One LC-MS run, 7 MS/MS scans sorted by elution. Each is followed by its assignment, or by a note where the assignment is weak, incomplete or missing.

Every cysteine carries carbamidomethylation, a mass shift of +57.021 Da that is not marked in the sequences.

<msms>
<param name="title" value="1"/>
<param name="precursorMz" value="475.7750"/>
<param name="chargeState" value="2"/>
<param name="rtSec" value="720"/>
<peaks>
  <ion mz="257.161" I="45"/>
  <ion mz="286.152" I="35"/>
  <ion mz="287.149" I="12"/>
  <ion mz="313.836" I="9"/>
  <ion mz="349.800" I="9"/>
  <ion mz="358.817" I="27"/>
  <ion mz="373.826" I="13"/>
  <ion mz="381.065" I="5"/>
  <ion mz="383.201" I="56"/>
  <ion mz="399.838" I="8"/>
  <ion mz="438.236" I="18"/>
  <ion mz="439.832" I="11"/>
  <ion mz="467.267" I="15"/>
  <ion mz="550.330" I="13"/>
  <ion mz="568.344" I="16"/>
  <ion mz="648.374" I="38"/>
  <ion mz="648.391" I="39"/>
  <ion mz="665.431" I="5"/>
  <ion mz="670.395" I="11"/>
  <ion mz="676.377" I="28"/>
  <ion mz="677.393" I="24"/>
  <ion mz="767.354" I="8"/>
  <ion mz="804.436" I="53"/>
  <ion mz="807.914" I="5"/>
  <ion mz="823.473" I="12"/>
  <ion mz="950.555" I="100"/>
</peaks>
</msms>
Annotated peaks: 568.344: y5, 286.152: b2 +RE, 383.201: b3 +P, 676.377: b6 +PPV, 804.436: b7 +Q, 257.161: y2-H2O, 648.374: y6-NH3
Likeliest peptide: REPPPVQK
Estimated probability: 98%
Modified residues: none; Chemical formula: C42H71N13O12; Error: +1.0 ppm; Matched intensity: 44%; Order not fixed by the main ion series: R1-E2, P4-V6

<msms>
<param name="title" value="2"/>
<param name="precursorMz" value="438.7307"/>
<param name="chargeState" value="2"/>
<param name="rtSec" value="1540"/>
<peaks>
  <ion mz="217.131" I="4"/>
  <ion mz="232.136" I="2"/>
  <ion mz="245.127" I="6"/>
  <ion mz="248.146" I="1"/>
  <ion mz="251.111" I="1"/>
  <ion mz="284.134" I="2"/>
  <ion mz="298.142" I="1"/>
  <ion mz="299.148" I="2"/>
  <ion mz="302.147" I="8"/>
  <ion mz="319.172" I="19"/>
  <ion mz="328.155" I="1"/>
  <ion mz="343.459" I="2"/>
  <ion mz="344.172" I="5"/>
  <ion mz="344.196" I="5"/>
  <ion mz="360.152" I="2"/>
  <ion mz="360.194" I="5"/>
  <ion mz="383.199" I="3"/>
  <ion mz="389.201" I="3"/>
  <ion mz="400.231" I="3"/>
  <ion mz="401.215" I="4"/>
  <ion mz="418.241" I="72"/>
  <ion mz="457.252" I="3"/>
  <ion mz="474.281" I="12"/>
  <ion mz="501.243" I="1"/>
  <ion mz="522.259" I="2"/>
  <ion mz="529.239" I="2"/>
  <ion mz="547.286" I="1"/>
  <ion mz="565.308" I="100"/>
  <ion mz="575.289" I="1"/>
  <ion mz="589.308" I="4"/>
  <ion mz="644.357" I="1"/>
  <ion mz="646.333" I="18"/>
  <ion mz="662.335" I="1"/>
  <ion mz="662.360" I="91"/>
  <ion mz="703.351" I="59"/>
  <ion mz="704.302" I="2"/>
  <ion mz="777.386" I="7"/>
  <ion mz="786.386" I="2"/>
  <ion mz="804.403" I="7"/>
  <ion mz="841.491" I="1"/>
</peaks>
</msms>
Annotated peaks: 232.136: y2 +GR, 319.172: y3 +S, 418.241: y4 +V, 565.308: y5 +F, 662.360: y6 +P, 777.386: y7 +D, 389.201: y7²⁺, 302.147: y3-NH3, 400.231: y4-H2O, 401.215: y4-NH3, 644.357: y6-H2O, 245.127: int(PF), 344.196: int(PFV), 360.152: int(DPF)
Likeliest peptide: VDPFVSGR
Estimated probability: 99%
Modified residues: none; Chemical formula: C39H61N11O12; Error: -3.7 ppm; Matched intensity: 69%; Order not fixed by the main ion series: G7-R8
Probable second peptide in the scan: ATGGDLWR, charge 2, m/z 438.22; its peaks: 474.281: y3, 589.308: y4, 646.333: y5, 703.351: y6, 804.403: y7

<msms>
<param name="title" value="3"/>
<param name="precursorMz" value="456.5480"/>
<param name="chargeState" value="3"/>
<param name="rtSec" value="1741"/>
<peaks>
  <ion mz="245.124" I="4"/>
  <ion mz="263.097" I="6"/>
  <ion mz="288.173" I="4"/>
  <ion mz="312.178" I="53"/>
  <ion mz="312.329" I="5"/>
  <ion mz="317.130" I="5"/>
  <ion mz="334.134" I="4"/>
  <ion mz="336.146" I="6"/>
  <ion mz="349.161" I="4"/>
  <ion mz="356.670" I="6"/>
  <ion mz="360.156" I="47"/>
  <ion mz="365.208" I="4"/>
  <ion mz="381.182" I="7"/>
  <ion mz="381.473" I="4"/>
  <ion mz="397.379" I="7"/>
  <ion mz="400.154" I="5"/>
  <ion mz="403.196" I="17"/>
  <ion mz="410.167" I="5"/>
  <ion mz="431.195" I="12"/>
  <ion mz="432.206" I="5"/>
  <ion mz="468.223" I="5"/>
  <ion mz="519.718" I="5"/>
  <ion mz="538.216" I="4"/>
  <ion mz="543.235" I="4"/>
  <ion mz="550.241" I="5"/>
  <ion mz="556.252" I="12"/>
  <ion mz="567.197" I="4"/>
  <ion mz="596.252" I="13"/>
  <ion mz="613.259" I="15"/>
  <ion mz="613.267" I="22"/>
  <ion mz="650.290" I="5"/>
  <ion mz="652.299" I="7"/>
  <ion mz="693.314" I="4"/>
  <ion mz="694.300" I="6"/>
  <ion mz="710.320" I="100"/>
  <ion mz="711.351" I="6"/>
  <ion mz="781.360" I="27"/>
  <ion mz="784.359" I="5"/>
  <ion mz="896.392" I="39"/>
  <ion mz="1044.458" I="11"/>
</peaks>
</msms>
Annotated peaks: 312.178: y2 +HR, 556.252: y4 +ED, 613.267: y5 +G, 710.320: y6 +P, 781.360: y7 +A, 896.392: y8 +D, 596.252: y5-NH3, 360.156: int(PFD), 431.195: int(PFDA)
Likeliest peptide: NLPFDAPGEDHR
Estimated probability: 99%
Modified residues: none; Chemical formula: C59H86N18O20; Error: -3.2 ppm; Matched intensity: 64%; Order not fixed by the main ion series: N1-F4, E9-D10, H11-R12

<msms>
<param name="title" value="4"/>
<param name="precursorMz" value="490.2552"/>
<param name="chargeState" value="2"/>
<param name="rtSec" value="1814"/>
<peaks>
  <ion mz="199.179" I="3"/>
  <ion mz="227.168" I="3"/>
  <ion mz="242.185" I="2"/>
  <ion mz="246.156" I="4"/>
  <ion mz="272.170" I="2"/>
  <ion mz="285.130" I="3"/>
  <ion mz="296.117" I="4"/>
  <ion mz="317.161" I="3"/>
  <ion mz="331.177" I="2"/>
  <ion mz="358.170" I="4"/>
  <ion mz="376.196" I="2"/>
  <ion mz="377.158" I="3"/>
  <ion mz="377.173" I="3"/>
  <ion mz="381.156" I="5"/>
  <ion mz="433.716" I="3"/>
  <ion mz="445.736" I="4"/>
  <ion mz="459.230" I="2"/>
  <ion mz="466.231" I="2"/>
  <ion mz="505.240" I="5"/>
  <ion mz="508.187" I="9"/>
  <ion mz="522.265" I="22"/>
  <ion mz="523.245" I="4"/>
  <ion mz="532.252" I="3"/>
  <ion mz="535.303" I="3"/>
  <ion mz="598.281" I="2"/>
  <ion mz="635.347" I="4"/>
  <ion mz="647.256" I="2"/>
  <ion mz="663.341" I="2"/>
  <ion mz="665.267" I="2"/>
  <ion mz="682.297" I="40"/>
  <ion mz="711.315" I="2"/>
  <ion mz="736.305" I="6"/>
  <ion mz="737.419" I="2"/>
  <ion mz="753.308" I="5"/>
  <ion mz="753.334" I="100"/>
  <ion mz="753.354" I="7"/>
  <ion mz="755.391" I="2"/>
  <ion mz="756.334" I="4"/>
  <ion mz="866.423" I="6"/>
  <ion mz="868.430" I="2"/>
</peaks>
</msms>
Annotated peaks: 246.156: y2 +AR, 522.265: y4 +FE, 682.297: y5 +C, 753.334: y6 +A, 377.173: y6²⁺, 866.423: y7 +I, 433.716: y7²⁺, 358.170: y3-NH3, 505.240: y4-NH3, 665.267: y5-NH3, 736.305: y6-NH3, 199.179: a2, 508.187: int(ACFE)
Likeliest peptide: LIACFEAR
Estimated probability: 99%
Modified residues: only the fixed ones; Chemical formula: C43H70N12O12S; Error: +0.2 ppm; Matched intensity: 71%; Order not fixed by the main ion series: F5-E6, A7-R8

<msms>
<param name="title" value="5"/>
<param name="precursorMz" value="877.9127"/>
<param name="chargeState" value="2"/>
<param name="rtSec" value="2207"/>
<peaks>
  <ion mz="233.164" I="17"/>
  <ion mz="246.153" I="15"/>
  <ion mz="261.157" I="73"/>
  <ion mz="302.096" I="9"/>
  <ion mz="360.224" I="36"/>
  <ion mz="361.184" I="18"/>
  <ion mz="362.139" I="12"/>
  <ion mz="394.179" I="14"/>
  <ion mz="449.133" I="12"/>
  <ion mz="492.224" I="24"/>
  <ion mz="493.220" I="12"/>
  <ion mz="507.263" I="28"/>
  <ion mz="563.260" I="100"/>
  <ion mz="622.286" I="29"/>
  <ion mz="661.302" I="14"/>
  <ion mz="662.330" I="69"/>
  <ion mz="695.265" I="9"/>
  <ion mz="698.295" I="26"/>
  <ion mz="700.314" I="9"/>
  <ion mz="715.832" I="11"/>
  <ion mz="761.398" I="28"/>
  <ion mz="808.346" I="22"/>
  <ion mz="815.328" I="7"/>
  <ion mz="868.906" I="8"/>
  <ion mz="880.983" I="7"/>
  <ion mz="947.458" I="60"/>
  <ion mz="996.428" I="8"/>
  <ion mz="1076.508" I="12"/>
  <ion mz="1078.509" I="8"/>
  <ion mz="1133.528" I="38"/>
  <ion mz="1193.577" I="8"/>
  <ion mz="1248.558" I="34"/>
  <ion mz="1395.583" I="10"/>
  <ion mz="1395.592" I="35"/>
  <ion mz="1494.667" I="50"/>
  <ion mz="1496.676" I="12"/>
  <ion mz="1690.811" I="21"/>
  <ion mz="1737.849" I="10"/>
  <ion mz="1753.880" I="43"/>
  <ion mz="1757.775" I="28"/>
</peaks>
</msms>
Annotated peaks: 246.153: y2 +AR, 361.184: y3 +D, 492.224: y4 +M, 563.260: y5 +A, 662.330: y6 +V, 761.398: y7 +V, 947.458: y9 +AD, 1076.508: y10 +E, 1133.528: y11 +G, 1248.558: y12 +D, 1395.592: y13 +M[+15.9949], 698.295: y13²⁺, 1494.667: y14 +V, 261.157: b2 +IF, 360.224: b3 +V, 507.263: b4 +M[+15.9949], 622.286: b5 +D, 808.346: b7 +GE, 661.302: b6-H2O, 233.164: a2, 868.906: precursor-H2O²⁺, 302.096: int(DGE), 362.139: int(VM[+15.9949]D), 394.179: int(FVM[+15.9949]), 449.133: int(M[+15.9949]DGE)
Likeliest peptide: IFVM[+15.9949]DGEADVVAMDAR
Estimated probability: 99%
Modified residues: oxidation on M4; Chemical formula: C74H119N19O26S2; Error: +5.3 ppm; Matched intensity: 79%; Order not fixed by the main ion series: I1-F2, A8-D9, A15-R16

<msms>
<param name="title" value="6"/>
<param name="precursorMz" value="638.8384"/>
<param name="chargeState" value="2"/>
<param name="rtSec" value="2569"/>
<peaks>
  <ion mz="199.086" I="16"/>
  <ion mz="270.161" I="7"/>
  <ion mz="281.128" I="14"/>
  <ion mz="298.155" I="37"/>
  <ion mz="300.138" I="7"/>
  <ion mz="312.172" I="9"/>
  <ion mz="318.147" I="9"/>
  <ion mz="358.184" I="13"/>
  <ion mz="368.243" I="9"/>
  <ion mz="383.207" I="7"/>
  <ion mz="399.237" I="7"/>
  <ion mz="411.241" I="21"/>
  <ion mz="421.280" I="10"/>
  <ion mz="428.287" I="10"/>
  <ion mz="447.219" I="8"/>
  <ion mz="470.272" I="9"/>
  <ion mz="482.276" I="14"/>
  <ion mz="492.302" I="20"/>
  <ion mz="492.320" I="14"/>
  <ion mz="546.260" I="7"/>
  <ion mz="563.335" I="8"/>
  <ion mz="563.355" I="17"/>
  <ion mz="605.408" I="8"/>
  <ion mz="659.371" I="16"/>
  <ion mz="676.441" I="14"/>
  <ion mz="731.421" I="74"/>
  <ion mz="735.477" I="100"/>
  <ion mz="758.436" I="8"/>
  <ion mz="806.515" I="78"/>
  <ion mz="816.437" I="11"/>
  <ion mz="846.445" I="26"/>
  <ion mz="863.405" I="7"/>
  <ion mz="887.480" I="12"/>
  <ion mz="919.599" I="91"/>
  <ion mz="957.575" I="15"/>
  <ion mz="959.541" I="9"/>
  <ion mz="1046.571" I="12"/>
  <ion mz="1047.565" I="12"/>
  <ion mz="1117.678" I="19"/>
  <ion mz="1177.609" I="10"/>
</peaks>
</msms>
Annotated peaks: 492.302: y4, 563.335: y5 +A, 731.421: y7 +PA, 846.445: y8 +D, 959.541: y9 +I, 1046.571: y10 +S, 1177.609: y11 +M, 318.147: b3 +VMS, 546.260: b5 +ID, 300.138: b3-H2O
Likeliest peptide: VMSIDPAAFIGR
Estimated probability: 50%
Could also be: VMSLDPAAFIGR 50%
The I/L forms fit the peaks equally well.

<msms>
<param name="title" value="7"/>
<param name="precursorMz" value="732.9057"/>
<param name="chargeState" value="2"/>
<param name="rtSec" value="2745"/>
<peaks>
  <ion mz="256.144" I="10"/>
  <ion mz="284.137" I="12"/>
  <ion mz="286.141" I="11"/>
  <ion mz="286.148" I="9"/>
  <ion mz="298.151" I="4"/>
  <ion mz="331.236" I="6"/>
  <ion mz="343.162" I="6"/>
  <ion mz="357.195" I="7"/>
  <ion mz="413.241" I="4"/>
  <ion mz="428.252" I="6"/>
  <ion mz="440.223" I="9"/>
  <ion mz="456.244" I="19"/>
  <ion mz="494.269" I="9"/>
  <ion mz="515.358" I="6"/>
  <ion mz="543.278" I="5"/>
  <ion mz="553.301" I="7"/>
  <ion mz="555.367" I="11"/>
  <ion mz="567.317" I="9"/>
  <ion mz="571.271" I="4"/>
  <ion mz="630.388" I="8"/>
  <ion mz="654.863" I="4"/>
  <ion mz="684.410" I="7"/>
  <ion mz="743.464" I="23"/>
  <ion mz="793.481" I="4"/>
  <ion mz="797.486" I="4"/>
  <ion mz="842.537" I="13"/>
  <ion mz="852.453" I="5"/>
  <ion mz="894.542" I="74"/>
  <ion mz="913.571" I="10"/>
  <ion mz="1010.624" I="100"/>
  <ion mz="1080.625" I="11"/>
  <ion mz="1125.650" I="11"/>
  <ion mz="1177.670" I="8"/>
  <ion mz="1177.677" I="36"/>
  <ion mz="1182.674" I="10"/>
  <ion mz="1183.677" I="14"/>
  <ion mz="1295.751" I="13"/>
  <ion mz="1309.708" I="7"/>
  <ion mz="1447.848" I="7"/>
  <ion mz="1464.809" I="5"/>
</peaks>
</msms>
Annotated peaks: 555.367: y5, 684.410: y6 +E, 797.486: y7 +L, 894.542: y8 +P, 1080.625: y9 +W, 1177.670: y10 +P, 654.863: y11²⁺ +M, 571.271: b5, 543.278: a5, 1464.809: precursor
Likeliest peptide: VGMPWPLEPLGLR
Estimated probability: 99%
Modified residues: none; Chemical formula: C69H109N17O16S; Error: +0.7 ppm; Matched intensity: 25%; Order not fixed by the main ion series: V1-G2, P9-R13
Probable second peptide in the scan: GLLGDPAVLDAILAK, charge 2, m/z 733.43; its peaks: 331.236: y3, 456.244: b5, 515.358: y5, 553.301: b6, 630.388: y6, 743.464: y7, 842.537: y8, 913.571: y9, 1010.624: y10, 1125.650: y11, 1182.674: y12

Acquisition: Material from Caulobacter vibrioides NA1000 was analysed. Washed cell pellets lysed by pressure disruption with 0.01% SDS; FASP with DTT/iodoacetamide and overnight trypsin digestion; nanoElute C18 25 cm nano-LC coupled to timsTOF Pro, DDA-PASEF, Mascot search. The sample was digested using trypsin. Source instrument: timsTOF Pro.